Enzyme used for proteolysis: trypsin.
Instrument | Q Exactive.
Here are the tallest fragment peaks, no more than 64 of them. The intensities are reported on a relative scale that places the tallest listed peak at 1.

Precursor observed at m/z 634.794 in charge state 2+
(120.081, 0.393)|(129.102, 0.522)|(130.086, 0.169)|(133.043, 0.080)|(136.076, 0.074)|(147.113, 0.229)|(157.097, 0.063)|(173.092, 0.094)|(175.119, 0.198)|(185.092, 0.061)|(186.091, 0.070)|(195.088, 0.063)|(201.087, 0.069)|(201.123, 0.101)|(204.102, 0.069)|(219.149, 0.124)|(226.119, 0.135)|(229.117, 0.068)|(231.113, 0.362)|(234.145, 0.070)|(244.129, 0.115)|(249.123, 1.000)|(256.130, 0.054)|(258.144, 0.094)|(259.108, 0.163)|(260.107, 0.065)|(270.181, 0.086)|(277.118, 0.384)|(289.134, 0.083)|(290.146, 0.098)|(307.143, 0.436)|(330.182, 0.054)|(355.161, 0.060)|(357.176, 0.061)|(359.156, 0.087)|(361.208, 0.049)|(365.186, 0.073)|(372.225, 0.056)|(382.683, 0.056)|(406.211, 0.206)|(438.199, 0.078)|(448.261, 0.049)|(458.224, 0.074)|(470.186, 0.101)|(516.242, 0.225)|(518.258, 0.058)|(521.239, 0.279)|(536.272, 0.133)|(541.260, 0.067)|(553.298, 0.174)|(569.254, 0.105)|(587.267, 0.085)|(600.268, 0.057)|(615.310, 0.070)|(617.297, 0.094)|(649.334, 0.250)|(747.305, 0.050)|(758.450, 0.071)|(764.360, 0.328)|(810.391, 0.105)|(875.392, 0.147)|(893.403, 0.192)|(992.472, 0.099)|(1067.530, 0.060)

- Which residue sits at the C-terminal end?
  Lysine (K)

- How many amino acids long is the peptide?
  The peptide is 10 residues long.

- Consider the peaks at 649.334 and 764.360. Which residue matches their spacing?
  A gap of 115.026 fits aspartate (D), residue mass 115.027.

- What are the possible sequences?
  - EFVEDKDVC(+57.02)K, probability 99%

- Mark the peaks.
  120.081: imm F
129.102: y_1-18
130.086: y_1-17
133.043: imm C(cam)
147.113: y_1
201.123: int. VE-28
229.117: int. VE
244.129: int. DK
249.123: a_2
259.108: b_2-18
260.107: int. VC(+57.02)
277.118: b_2
289.134: y_2-18
307.143: y_2
359.156: int. DKD
382.683: y_6^2
406.211: y_3
438.199: y_7-18^2
458.224: int. DKDV
521.239: y_4
649.334: y_5
764.360: y_6
875.392: y_7-18
893.403: y_7
992.472: y_8

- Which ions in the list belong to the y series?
  y1, y2, y3, y4, y5, y6, y7 and y8.

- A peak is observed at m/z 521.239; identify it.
  m/z 521.239 is due to y_4, that is, the last 4 residues (DVCK), charge 1+.